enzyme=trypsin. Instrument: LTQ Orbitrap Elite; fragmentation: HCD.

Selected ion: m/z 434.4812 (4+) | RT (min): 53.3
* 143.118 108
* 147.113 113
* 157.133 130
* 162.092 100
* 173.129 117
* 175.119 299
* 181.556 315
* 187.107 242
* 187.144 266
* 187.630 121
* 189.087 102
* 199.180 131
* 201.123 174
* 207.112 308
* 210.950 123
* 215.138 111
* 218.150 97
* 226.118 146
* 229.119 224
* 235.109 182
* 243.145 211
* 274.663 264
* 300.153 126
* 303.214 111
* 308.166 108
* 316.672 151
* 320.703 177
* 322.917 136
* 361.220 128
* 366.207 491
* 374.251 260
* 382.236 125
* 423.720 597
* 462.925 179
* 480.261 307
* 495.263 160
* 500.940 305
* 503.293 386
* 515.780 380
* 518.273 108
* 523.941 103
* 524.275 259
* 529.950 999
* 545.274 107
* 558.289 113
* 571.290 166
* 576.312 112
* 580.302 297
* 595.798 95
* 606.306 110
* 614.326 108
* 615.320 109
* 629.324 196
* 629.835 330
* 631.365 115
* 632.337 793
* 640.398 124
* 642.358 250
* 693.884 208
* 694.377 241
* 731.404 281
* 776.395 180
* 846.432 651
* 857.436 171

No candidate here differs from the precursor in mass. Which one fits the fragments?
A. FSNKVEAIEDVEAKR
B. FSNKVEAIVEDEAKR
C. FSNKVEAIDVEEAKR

C

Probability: 99%
Fragment matches: 175.119 (y(1)) | 187.630 (y(3)^2+) | 201.123 (VE-28 internal) | 207.112 (a(2)) | 229.119 (VE internal) | 235.109 (b(2)) | 243.145 (y(4)-18^2+) | 300.153 (VEA internal) | 303.214 (y(2)) | 316.672 (y(5)^2+) | 366.207 (y(6)^2+) | 374.251 (y(3)) | 423.720 (y(7)^2+) | 462.925 (y(12)^3+) | 480.261 (y(8)^2+) | 500.940 (y(13)^3+) | 503.293 (y(4)) | 515.780 (y(9)^2+) | 529.950 (y(14)^3+) | 576.312 (b(5)) | 580.302 (y(10)^2+) | 614.326 (y(5)-18) | 629.835 (y(11)^2+) | 632.337 (y(5)) | 693.884 (y(12)^2+) | 731.404 (y(6)) | 776.395 (b(7)) | 846.432 (y(7))